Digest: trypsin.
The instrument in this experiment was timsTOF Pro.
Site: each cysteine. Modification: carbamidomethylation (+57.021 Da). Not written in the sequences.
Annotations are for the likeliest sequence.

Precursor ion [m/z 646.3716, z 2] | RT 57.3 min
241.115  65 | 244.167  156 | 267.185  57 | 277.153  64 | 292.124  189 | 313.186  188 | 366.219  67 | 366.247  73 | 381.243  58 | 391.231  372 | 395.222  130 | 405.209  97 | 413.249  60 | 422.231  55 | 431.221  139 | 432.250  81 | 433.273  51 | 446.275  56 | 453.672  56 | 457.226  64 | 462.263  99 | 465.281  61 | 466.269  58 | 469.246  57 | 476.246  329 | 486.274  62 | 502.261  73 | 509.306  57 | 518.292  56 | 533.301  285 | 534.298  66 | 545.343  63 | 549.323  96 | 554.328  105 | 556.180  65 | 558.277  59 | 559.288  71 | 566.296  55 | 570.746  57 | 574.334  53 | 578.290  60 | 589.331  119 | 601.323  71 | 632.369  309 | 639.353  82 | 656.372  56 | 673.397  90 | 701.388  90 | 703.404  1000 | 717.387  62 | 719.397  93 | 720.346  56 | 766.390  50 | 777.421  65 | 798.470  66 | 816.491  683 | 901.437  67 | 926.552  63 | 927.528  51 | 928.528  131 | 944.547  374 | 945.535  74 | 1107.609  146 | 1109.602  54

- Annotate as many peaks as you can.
  y2 +PK = 244.167, y3 +F = 391.231, y4 +A = 462.263, y5 +A = 533.301, y6 +V = 632.369, y7 +A = 703.404, y8 +L = 816.491, y9 +Q = 944.547, y10 +Y = 1107.609, b4 = 476.246, b5 +L = 589.331, y9-NH3 = 927.528, LY internal = 277.153, QLA internal = 313.186, LYQ internal = 405.209, LYQL internal = 518.292

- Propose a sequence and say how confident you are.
  ALYQLAVAAFPK (prob. 99%)

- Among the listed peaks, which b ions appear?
  b4 and b5.

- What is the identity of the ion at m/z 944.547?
  It is y9 at m/z 944.547: the last 9 residues (QLAVAAFPK), charge 1+.

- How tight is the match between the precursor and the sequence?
  The error is -3.8 ppm, given a calculated m/z of 646.3741.

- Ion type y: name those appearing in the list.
  y2, y3, y4, y5, y6, y7, y8, y9 and y10.